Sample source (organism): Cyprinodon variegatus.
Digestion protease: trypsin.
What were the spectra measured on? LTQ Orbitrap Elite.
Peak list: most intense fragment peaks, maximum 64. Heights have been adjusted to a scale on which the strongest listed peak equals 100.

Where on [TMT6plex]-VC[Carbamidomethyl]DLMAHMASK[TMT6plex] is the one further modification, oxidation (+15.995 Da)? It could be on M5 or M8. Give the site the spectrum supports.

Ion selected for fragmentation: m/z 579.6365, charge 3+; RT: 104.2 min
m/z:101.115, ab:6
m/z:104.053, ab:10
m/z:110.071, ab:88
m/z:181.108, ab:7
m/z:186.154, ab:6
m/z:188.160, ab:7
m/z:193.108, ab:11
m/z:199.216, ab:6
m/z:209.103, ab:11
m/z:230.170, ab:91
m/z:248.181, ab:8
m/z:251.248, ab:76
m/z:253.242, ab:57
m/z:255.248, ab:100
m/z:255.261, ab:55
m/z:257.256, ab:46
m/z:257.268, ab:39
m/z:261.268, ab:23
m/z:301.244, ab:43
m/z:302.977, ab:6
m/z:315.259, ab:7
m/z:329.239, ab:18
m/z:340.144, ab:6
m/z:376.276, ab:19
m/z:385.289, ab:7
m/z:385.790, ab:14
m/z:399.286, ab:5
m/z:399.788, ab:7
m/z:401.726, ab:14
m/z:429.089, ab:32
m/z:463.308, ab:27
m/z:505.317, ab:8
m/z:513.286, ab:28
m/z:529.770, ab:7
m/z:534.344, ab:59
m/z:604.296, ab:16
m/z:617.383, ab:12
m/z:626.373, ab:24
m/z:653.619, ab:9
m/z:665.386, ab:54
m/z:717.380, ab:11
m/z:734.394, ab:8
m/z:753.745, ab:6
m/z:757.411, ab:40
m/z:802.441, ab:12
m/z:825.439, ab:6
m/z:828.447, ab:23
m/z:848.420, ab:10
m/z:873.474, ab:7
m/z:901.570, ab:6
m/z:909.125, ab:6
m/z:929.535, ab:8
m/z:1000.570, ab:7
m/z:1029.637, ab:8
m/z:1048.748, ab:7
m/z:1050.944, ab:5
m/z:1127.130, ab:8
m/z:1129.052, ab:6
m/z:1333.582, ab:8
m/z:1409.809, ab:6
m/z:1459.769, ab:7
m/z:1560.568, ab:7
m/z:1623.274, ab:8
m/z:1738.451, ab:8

It sits on M5: [TMT6plex]-VC[Carbamidomethyl]DLM[Oxidation]AHMASK[TMT6plex]. With the modification on M5 there is a fit to y5^2 at 401.726, y4 at 665.386 and y5 at 802.441; with it on M8 there is not.

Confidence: 99%
Annotation:
m/z 376.28: y1
m/z 463.31: y2
m/z 534.34: y3
m/z 665.39: y4
m/z 802.44: y5
m/z 401.73: y5^2
m/z 873.47: y6
m/z 329.24: b1
m/z 604.30: b3
m/z 717.38: b4
m/z 301.24: a1
m/z 340.14: internal AHM
m/z 104.05: imm M
m/z 110.07: imm H
m/z 230.17: cleaved tag